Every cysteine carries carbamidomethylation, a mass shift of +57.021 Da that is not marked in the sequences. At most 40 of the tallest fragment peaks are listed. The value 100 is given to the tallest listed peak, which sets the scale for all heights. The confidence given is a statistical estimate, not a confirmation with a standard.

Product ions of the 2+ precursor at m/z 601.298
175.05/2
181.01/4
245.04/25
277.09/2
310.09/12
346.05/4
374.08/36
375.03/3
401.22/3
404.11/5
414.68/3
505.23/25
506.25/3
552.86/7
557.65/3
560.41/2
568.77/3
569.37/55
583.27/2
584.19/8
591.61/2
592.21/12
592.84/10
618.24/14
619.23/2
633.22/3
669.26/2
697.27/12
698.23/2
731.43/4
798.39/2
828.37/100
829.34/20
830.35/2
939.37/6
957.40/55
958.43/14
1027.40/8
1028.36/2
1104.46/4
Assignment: PM[+15.9949]EPIITNDR (very strong, 99%)
Modifications: oxidation on M2 | Intensity explained: 81% | Cleavages seen: 8 of 9 | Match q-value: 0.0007 | Neutral mass: 1200.581 Da
Annotation:
175.05/2 = y1
181.01/4 = none
245.04/25 = b2
277.09/2 = none
310.09/12 = y5^2+
346.05/4 = a3
374.08/36 = b3
375.03/3 = b3 isotope
401.22/3 = none
404.11/5 = y3
414.68/3 = y7^2+
505.23/25 = y4
506.25/3 = y4 isotope
552.86/7 = y9^2+
557.65/3 = none
560.41/2 = none
568.77/3 = none
569.37/55 = none
583.27/2 = none
584.19/8 = b5
591.61/2 = none
592.21/12 = precursor-H2O^2+
592.84/10 = none
618.24/14 = y5
619.23/2 = y5 isotope
633.22/3 = none
669.26/2 = none
697.27/12 = b6
698.23/2 = b6 isotope
731.43/4 = y6
798.39/2 = b7
828.37/100 = y7
829.34/20 = y7 isotope
830.35/2 = none
939.37/6 = y8-H2O
957.40/55 = y8
958.43/14 = y8 isotope
1027.40/8 = b9
1028.36/2 = b9 isotope
1104.46/4 = y9

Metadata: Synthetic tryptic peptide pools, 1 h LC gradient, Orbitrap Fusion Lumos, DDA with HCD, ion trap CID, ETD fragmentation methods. Sample conditions: run type: standard; material: synthetic tryptic peptide pool. Fragmented by CID. Low-resolution MS/MS; allow 0.5 m/z on fragment masses. The peptides are synthetic standards.